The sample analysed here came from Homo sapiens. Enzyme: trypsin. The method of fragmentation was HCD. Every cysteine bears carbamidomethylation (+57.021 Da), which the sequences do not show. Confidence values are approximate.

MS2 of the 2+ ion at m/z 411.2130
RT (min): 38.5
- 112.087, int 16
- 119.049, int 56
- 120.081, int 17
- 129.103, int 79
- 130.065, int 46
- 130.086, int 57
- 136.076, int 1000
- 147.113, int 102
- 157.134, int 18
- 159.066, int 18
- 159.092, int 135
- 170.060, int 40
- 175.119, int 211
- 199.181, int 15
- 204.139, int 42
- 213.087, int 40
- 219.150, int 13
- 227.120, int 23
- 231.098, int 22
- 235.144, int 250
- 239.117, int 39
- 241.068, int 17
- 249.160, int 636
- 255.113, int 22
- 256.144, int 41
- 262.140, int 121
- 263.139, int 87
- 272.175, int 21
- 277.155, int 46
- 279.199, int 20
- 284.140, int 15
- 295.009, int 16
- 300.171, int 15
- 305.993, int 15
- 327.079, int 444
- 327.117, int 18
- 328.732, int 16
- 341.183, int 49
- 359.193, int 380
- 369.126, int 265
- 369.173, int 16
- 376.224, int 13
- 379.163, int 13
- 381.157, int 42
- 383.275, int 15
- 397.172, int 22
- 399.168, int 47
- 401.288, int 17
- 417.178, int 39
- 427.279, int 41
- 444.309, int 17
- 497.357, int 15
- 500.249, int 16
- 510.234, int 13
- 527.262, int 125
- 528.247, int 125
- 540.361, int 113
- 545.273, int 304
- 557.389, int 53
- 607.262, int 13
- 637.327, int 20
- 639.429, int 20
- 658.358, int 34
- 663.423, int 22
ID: YIWPDK (prob. 98%)
Modifications: none
Molecular formula: C41H56N8O10
Precursor error: -0.6 ppm
Share of listed intensity explained: 60%
Bonds covered: 5 of 5
Protein: Sodium-coupled neutral amino acid transporter 7 (SLC38A7, Q9NVC3)
Observed mass: 820.411 Da
Residues the ladder does not order: none
Annotation:
136.076	Imm-Y
249.160	a2
359.193	y3
545.273	y4
159.092	Imm-W
528.247	y4-NH3
527.262	y4-H2O
262.140	y2
147.113	y1
129.103	y1-H2O
130.086	y1-NH3
341.183	y3-H2O
399.168	int(WPD)
277.155	b2
256.144	int(WP-CO)
213.087	int(PD)
658.358	y5
272.175	int(IW-CO)
284.140	int(WP)
300.171	int(IW)